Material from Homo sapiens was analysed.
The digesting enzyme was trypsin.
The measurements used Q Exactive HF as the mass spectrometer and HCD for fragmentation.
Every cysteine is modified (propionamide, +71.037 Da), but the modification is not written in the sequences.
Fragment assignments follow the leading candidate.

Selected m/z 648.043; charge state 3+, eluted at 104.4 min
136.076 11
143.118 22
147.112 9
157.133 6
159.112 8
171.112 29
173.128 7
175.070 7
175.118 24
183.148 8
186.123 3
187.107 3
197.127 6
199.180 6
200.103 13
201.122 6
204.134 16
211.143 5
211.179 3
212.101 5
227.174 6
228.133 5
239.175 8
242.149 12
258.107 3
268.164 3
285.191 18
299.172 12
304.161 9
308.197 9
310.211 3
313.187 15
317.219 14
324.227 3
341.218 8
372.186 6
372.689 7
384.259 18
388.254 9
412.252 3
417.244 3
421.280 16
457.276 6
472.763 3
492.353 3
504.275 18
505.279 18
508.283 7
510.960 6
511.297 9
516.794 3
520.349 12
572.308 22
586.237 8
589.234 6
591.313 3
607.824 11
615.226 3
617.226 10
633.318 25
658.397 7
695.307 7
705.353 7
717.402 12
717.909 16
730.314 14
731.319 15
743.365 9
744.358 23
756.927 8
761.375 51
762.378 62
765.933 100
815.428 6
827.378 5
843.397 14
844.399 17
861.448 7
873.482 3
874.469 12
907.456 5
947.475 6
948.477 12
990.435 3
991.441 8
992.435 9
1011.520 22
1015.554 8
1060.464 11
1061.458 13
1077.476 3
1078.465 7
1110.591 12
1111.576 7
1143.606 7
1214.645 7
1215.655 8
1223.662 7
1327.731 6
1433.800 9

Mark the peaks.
[(147.112, "y1"), (204.134, "y2"), (317.219, "y3"), (159.112, "y3++"), (388.254, "y4"), (658.397, "y7"), (874.469, "y9"), (1011.520, "y10"), (1110.591, "y11"), (1223.662, "y12"), (1433.800, "y14"), (717.402, "y14++"), (765.933, "y15++"), (171.112, "b2"), (242.149, "b3"), (299.172, "b4"), (412.252, "b5"), (186.123, "y2-H2O"), (187.107, "y2-NH3"), (756.927, "y15-H2O++"), (143.118, "a2"), (384.259, "a5"), (200.103, "internal AAG"), (258.107, "internal DAA"), (268.164, "internal GLP"), (308.197, "internal LPP"), (313.187, "internal QAL"), (324.227, "internal PIL"), (421.280, "internal LPPI"), (520.349, "internal PPILV"), (717.909, "y14++ isotope")]

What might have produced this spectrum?
* VAAGLPPILVHTDAAQALGK 99%

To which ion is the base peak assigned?
The ion at m/z 765.933 is y15++, corresponding to the last 15 residues (PPILVHTDAAQALGK), charge 2+.

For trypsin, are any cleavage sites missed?
No missed sites.

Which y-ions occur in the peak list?
y1, y2, y3, y4, y7, y9, y10, y11, y12, y14 and y15.